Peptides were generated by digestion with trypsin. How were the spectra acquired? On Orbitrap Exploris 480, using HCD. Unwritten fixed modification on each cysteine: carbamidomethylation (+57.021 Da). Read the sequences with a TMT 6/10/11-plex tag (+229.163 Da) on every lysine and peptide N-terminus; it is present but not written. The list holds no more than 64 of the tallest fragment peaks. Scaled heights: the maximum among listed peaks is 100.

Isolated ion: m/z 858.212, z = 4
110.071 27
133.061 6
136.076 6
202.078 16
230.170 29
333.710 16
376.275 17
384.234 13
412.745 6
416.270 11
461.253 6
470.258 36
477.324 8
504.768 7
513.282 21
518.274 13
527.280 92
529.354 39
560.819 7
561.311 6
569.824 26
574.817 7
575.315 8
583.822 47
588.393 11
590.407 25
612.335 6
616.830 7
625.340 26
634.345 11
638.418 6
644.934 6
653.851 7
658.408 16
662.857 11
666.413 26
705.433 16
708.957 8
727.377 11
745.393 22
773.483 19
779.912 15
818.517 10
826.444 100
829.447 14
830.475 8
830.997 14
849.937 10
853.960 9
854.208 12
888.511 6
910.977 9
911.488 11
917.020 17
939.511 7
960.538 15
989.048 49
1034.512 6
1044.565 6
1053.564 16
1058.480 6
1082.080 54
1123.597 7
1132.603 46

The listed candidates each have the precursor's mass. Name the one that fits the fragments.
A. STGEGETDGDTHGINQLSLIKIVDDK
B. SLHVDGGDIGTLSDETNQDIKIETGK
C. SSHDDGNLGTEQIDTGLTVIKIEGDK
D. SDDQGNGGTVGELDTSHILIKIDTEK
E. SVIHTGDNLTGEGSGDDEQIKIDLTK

Answer: E
Totals of matched b and y ions: 1 for A, 5 for B, 1 for C, 1 for D and 29 for E.

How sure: very high
Fragment matches: 110.071 [Imm-H]; 230.170 [tag ion]; 333.710 [b4^2]; 376.275 [y1]; 384.234 [b5^2]; 412.745 [b6^2]; 416.270 [b2]; 461.253 [b7-H2O^2]; 470.258 [b7^2]; 477.324 [y2]; 518.274 [b8-H2O^2]; 527.280 [b8^2]; 529.354 [b3]; 574.817 [b9-H2O^2]; 575.315 [b9-H2O^2 isotope]; 583.822 [b9^2]; 588.393 [y6^2]; 590.407 [y3]; 625.340 [b10-H2O^2]; 634.345 [b10^2]; 638.418 [a4]; 644.934 [y7^2]; 653.851 [b11-H2O^2]; 662.857 [b11^2]; 666.413 [b4]; 705.433 [y4]; 708.957 [y8^2]; 727.377 [b12^2]; 773.483 [y9^2]; 818.517 [y5]; 830.997 [y10^2]; 853.960 [precursor-NH3^4]; 854.208 [precursor-NH3^4 isotope]; 888.511 [y11^2]; 917.020 [y12^2]; 939.511 [b7]; 960.538 [y13^2]; 989.048 [y14^2]; 1044.565 [y15-H2O^2]; 1082.080 [y16^2]; 1123.597 [y17-H2O^2]; 1132.603 [y17^2]